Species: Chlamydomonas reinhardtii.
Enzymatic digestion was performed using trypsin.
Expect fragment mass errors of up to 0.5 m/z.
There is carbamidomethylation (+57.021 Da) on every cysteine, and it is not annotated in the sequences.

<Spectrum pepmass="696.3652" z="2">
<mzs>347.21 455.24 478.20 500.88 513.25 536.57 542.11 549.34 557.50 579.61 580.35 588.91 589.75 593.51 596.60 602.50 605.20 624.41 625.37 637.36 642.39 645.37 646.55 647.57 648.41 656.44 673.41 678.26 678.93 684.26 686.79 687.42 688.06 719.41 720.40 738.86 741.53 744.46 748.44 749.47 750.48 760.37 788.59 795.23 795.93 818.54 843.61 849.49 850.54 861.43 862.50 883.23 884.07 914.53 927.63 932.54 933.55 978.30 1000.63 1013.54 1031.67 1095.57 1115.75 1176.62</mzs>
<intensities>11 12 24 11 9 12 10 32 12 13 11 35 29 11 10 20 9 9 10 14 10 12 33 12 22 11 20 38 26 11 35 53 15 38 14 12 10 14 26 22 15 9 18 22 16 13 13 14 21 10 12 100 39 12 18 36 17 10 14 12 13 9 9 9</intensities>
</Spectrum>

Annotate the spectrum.
y3 (347.21) | y4 (478.20) | y5 (549.34) | y6 (648.41) | y7 (719.41) | y8 (818.54) | y9 (932.54) | y10 (1031.67) | y12^2 (602.50) | b7 (673.41) | b8 (744.46) | b9 (843.61) | b10 (914.53) | prec-18^2 (687.42) | y7 M+1 (720.40) | y9 M+1 (933.55)

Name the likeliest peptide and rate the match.
STTAVNVAVAMATR, near certain